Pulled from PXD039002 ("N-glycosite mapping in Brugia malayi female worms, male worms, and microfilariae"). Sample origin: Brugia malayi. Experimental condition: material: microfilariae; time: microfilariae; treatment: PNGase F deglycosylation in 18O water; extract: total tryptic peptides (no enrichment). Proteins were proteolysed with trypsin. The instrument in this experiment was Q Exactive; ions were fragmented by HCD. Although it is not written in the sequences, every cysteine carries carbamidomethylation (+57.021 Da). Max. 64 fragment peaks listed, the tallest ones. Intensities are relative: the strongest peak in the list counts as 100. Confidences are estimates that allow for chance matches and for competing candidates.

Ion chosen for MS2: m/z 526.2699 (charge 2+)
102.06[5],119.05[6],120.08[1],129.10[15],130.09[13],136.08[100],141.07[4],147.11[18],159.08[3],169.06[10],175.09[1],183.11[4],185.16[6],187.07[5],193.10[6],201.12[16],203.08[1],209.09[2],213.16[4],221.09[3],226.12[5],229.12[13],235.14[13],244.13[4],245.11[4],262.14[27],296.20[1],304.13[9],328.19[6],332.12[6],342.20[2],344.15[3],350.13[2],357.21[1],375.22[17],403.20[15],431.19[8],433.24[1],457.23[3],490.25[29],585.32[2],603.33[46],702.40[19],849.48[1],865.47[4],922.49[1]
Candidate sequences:
#1 EGYVLDLDK | 0.99
Mods: none | Theoretical neutral mass: 1050.5233 Da | Mass error: +1.8 ppm | Explained intensity: 86% | Cleavages seen: 8 of 8 | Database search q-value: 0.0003
Annotated peaks: 102.06 -> a1, 129.10 -> y1-18, 130.09 -> y1-17, 136.08 -> imm. Y, 147.11 -> y1, 159.08 -> a2, 169.06 -> b2-18, 185.16 -> int VL-28, 187.07 -> b2, 193.10 -> int GY-28, 201.12 -> int LD-28, 213.16 -> int VL, 221.09 -> int GY, 229.12 -> int LD, 244.13 -> y2-18, 245.11 -> y2-17, 262.14 -> y2, 328.19 -> int VLD, 332.12 -> b3-18, 342.20 -> int LDL, 344.15 -> int DLD, 350.13 -> b3, 357.21 -> y3-18, 375.22 -> y3, 431.19 -> b4-18, 433.24 -> y7^2, 457.23 -> int LDLD, 490.25 -> y4, 585.32 -> y5-18, 603.33 -> y5, 702.40 -> y6, 865.47 -> y7, 922.49 -> y8